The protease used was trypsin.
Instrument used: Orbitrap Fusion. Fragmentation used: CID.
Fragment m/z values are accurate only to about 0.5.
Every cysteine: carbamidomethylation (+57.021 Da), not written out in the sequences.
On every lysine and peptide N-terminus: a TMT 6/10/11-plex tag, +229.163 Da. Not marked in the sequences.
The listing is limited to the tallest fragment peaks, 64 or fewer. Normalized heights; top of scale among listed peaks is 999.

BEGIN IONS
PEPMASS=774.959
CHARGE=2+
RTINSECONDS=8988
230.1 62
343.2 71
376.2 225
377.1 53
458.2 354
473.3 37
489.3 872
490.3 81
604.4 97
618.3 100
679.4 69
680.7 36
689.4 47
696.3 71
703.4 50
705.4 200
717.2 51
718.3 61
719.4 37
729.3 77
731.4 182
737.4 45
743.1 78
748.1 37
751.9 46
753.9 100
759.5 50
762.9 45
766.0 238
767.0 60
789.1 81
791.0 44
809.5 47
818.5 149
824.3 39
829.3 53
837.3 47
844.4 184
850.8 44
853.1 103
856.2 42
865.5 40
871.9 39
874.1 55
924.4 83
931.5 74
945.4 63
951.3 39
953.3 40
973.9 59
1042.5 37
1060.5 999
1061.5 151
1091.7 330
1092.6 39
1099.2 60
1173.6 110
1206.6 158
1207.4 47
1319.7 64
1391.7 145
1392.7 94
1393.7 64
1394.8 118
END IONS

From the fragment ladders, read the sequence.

Neutral precursor mass: 1547.903 Da, from m/z 774.959 at charge 2+.

y ladder as read from the C-terminus, with water plus a proton (19.018) as the base:
y1 376.2: +357.2 = K(+229.16)
y2 489.3: +113.1 = L/I
y3 604.4: +115.1 = D
y4 705.4: +101.0 = T
y5 818.5: +113.1 = L/I
y6 931.5: +113.0 = L/I
y7 1091.7: +160.2 = C(+57.02)
y8 1206.6: +114.9 = D
Between the last y ion and the whole peptide (MH+): 342.3 = L/I with the terminal +229.16

b ions: N-terminus first, starting mass one proton (1.007):
b1 343.2: +342.2 = L/I with the terminal +229.16
b2 458.2: +115.0 = D
b3 618.3: +160.1 = C(+57.02)
b4 731.4: +113.1 = L/I
b5 844.4: +113.0 = L/I
b6 945.4: +101.0 = T
b7 1060.5: +115.1 = D
b8 1173.6: +113.1 = L/I
Beyond the last b ion, up to the whole peptide (MH+, less water): 357.3 = K(+229.16)

The sequence assigned to this spectrum is LDCLITDIK, and its computed mass is 1547.900 Da. Caveat: nothing in these steps tells L from I.

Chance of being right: 0.99
Annotated peaks:
343.2 → b1
376.2 → y1
377.1 → y1+i
458.2 → b2
489.3 → y2
490.3 → y2+i
604.4 → y3
618.3 → b3
703.4 → a4
705.4 → y4
731.4 → b4
766.0 → precursor-18(2+)
818.5 → y5
844.4 → b5
931.5 → y6
945.4 → b6
1042.5 → b7-18
1060.5 → b7
1061.5 → b7+i
1091.7 → y7
1092.6 → y7+i
1173.6 → b8
1206.6 → y8
1207.4 → y8+i